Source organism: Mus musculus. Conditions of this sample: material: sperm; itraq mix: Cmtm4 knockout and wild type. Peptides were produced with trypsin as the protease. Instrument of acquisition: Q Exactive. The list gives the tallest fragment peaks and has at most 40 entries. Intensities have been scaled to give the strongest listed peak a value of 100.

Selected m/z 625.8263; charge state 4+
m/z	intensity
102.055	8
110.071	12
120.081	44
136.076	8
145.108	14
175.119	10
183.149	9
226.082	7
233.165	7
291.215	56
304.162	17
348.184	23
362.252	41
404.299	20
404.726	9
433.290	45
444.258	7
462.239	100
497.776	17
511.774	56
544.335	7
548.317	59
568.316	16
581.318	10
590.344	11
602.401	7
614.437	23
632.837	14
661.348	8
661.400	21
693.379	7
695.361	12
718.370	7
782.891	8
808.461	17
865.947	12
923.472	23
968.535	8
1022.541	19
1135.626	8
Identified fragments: 291.215 is y1 | 362.252 is y2 | 444.258 is b3 | 581.318 is b4 | 695.361 is b5 | 348.184 is b5^2 | 404.726 is b6^2 | 102.055 is imm E | 110.071 is imm H | 120.081 is imm F | 145.108 is tag ion
Possible sequences:
* (itraq4)-LGEHNINVLEGNEQFVNSAK(itraq4) (confidence 0.90)
Chemical formula: C103[13C]6H174N30[15N]2O35; Bond coverage: 6 of 19; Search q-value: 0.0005; Measured neutral mass: 2499.276 Da